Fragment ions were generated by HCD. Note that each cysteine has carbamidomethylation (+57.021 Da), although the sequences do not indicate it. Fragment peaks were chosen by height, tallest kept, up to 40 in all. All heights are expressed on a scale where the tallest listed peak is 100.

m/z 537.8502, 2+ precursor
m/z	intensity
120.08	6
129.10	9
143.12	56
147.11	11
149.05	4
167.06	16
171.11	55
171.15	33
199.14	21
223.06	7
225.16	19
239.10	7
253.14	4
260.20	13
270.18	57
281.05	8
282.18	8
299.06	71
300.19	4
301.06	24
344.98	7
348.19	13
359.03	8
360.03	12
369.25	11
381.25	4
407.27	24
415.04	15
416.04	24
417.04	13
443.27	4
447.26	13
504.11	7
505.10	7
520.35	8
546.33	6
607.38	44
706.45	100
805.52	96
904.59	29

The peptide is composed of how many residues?
The peptide has 10 residues.

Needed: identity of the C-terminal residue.
K = lysine.

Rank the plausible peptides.
GLVVVSIFIK 0.99

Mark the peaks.
120.08 imm F, 129.10 y1-H2O, 143.12 a2, 147.11 y1, 171.11 b2, 171.15 internal-VV-CO, 199.14 internal-VV, 260.20 y2, 270.18 b3, 282.18 internal-VSI-H2O, 300.19 internal-VSI, 348.19 internal-SIF, 369.25 b4, 407.27 y3, 447.26 internal-VSIF, 520.35 y4, 607.38 y5, 706.45 y6, 805.52 y7, 904.59 y8

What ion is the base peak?
m/z: 706.45 | Ion: y6 | Description: the last 6 residues (VSIFIK), charge 1+

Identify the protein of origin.
Carbonic anhydrase-related protein 10 (CA10, Q9NS85), residues 178 to 187.

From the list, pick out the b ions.
b2, b3 and b4.

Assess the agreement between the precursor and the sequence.
From the calculated m/z, 537.8497, an error of +0.9 ppm follows.